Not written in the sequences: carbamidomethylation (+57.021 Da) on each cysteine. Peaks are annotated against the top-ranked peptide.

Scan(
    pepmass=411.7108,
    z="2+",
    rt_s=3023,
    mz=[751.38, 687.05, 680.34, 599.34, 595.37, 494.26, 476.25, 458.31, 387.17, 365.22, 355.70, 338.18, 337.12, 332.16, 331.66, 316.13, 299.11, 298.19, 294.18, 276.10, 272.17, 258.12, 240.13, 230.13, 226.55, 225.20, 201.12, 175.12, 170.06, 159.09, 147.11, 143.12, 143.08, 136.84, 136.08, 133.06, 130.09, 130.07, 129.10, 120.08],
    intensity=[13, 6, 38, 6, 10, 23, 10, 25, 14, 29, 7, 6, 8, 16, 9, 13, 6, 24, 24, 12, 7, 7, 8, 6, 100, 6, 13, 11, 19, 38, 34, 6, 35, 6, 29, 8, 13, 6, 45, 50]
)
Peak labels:
147.11  y1 +K
294.18  y2 +F
365.22  y3 +A
494.26  y4 +E
680.34  y5 +W
751.38  y6 +A
143.08  b2 +AA
129.10  y1-H2O
130.09  y1-NH3
476.25  y4-H2O
332.16  y5-NH3^2+
230.13  internal AW-CO
258.12  internal AW
316.13  internal WE
387.17  internal AWE
120.08  F immonium
159.09  W immonium
Match: AAWEAFK
How sure: very high
Error: -0.2 ppm
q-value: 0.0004
Source protein: L-glutamate gamma-semialdehyde dehydrogenase (pruA, A0ABX5QSU3)
Termini: one end was not made by the enzyme

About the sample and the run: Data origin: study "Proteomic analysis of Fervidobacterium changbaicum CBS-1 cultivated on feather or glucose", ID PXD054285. Species sampled: Fervidobacterium changbaicum. Sample details: strain: CBS-1; genome: CP026721. The protein sample was treated with trypsin for digestion. Spectrometer: Orbitrap Exploris 480.